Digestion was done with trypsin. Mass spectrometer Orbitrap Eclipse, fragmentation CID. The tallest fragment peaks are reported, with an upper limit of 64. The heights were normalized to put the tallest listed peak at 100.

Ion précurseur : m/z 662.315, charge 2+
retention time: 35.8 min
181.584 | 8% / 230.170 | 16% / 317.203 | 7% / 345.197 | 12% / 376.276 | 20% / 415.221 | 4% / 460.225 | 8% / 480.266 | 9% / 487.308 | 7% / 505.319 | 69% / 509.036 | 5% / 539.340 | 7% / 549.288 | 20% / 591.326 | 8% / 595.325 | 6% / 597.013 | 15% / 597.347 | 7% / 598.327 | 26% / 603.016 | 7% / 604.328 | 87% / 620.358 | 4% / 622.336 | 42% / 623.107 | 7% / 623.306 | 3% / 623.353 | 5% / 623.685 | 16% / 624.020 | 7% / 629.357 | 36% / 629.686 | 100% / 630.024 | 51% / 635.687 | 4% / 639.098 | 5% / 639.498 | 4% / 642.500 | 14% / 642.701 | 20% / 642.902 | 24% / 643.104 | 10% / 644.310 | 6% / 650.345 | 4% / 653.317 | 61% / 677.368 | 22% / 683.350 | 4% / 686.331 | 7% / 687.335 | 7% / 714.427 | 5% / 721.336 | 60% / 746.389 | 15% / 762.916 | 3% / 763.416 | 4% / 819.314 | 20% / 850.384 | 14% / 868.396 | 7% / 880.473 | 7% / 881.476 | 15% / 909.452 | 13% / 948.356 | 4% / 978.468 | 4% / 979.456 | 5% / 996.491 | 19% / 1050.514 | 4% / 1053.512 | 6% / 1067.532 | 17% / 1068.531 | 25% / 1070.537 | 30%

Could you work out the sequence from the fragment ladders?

Precursor m/z = 662.315, charge = 2+, neutral mass = 1322.615 Da.

y-ion series, C-terminus onward, starting at 19.018 (water plus a proton):
y1 376.276: +357.258 = K(+229.16)
y2 505.319: +129.043 = E
y4 677.368: +172.049 = tentatively D + G, order unknown
Step from the last y ion to MH+: 646.25 = a stretch of undetermined residues

Reading from the N-terminal end, the b series starts at a proton (1.007):
b1 317.203: +316.196 = S with the terminal +229.16
b2 480.266: +163.063 = Y
b? 819.314: +339.048 = a stretch of undetermined residues
b? 948.356: +129.042 = E
MH+ - H2O - last b ion: 357.26 = K(+229.16)

From b 480.266, y 677.368 and the neutral mass: 167.00 = S(+79.97)

From these steps alone: [TMT6plex]-SYS[Phospho](172.049 Da)EK[TMT6plex].

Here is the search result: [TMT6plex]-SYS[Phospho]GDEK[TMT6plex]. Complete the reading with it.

172.049 Da is GD, whose residues add up to 172.048.
Total: 1322.616 Da calculated, 1322.615 Da from the precursor.

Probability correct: 0.99
Assignments: intact tag (230.170), b1 (317.203), y1 (376.276), b2 (480.266), y2-H2O (487.308), y2 (505.319), b3-H3PO4 (549.288), precursor-H2O²⁺ (653.317), y4 (677.368), b5-H3PO4 (721.336), y5-H3PO4 (746.389), b5 (819.314), b6-H3PO4 (850.384), y6-H3PO4 (909.452), b6 (948.356)